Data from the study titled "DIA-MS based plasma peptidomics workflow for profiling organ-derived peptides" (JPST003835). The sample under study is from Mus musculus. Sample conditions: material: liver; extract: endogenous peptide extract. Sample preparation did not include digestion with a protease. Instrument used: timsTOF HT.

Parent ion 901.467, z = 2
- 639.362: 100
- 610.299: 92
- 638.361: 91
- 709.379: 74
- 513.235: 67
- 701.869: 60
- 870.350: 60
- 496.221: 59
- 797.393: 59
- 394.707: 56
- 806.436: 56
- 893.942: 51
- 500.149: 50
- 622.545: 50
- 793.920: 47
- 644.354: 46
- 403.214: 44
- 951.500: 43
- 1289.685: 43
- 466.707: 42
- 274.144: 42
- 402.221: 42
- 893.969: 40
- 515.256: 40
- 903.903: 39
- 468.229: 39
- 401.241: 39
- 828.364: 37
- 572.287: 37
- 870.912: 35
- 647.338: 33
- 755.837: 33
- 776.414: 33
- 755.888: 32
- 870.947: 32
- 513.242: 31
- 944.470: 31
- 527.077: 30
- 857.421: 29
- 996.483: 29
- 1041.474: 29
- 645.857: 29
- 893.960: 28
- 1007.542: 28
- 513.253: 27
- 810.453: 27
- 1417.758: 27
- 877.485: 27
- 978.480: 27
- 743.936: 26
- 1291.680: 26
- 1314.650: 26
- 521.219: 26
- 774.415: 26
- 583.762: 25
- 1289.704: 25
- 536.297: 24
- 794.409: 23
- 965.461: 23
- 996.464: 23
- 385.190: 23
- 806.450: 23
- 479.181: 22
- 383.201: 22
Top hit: AQGGAQPSVEAPAPPRPTA
How sure: highly likely, 90%
PTMs: none
Calculated mass: 1800.9119 Da
Bonds covered: 6 of 18
Protein: Mitochondrial glutamate carrier 1 (Slc25a22, Q9D6M3)
Organism: Mus musculus
Order not shown by the fragments: A1-A5, S8-E10, P12-A13, P14-A19
Peaks accounted for:
- 385.190: b5
- 496.221: b6-NH3
- 513.242: b6
- 610.299: b7
- 638.361: y6
- 709.379: y14 2+
- 806.450: y8
- 857.421: y18-NH3 2+
- 877.485: y9
- 978.480: b11-H2O
- 996.483: b11
- 1289.685: y13
- 1417.758: y14